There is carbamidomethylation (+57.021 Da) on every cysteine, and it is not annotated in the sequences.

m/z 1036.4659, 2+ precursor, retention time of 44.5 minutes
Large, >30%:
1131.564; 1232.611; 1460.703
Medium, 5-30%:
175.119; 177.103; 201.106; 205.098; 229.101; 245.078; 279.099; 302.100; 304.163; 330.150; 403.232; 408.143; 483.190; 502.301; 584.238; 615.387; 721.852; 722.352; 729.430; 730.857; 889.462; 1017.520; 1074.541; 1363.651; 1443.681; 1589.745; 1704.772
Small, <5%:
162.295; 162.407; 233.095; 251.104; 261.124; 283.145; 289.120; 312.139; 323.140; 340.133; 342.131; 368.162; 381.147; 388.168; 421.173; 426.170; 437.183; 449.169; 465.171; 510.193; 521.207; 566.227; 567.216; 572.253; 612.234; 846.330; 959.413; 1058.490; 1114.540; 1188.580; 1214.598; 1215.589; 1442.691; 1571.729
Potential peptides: {"GFYDEPMTGGQCNLVVER": "confident, 99%"}
PTMs: only the fixed ones
Calculated mass: 2070.9139 Da
Error: +1.6 ppm
Matched intensity: 89%
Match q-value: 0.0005
Order taken from the database: G1-F2
Fragment annotation: y1 at 175.119 | a2 at 177.103 | internal PM-CO at 201.106 | b2 at 205.098 | internal PM at 229.101 | internal MT at 233.095 | internal DE at 245.078 | internal YD-CO at 251.104 | internal YD at 279.099 | y2 at 304.163 | internal PMT-H2O at 312.139 | internal PMT at 330.150 | internal DEP at 342.131 | b3 at 368.162 | internal CNL at 388.168 | y3 at 403.232 | internal YDE at 408.143 | internal FYD at 426.170 | b4 at 483.190 | y4 at 502.301 | internal PMTGGQ at 572.253 | a5 at 584.238 | b5 at 612.234 | y5 at 615.387 | y13-H2O++ at 721.852 | y13-H2O++ M+1 at 722.352 | y6 at 729.430 | y13++ at 730.857 | y7 at 889.462 | y8 at 1017.520 | y9 at 1074.541 | y10-NH3 at 1114.540 | y10 at 1131.564 | y11-H2O at 1214.598 | y11-NH3 at 1215.589 | y11 at 1232.611 | y12 at 1363.651 | y13-H2O at 1442.691 | y13-NH3 at 1443.681 | y13 at 1460.703 | y14-H2O at 1571.729 | y14 at 1589.745 | y15 at 1704.772

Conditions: Biological source: Arabidopsis thaliana. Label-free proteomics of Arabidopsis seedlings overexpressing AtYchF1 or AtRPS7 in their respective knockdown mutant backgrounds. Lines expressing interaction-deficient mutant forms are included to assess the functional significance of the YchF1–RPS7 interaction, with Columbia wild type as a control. Sample details: material: whole seedlings; time: 11 days old. The digestion used trypsin. The measurements used Orbitrap Fusion Lumos as the mass spectrometer and HCD for fragmentation.